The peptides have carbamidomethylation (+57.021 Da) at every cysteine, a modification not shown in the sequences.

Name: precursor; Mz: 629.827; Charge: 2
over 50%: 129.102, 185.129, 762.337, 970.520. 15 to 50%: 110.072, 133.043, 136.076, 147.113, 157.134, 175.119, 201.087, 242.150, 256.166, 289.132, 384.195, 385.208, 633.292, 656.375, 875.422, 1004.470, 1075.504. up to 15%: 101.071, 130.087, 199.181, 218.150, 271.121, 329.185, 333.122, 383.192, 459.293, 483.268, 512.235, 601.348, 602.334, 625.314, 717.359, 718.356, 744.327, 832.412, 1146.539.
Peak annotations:
mz,ion
147.113,y1 +K
218.150,y2 +A
459.293,y4 +LQ
970.520,y9
289.132,b2 +KC
129.102,y1-H2O
130.087,y1-NH3
329.185,y3-NH3
271.121,b2-H2O
101.071,imm. Q
133.043,imm. C(cam)
Possible peptides: {"KCPDDALLQAK": 0.90}
Mods: only the fixed ones | Formula: C53H91N15O18S | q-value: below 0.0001 | Order not fixed by the main ion series: K1-C2, P3-L7, L8-Q9

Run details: The analysed material came from Dreissena rostriformis bugensis. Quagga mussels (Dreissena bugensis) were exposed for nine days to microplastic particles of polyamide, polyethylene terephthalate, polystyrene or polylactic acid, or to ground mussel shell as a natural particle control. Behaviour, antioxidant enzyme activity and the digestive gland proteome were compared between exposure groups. Experimental condition: material: digestive gland. Digestion enzyme: trypsin. The peptides were measured on Q Exactive HF-X.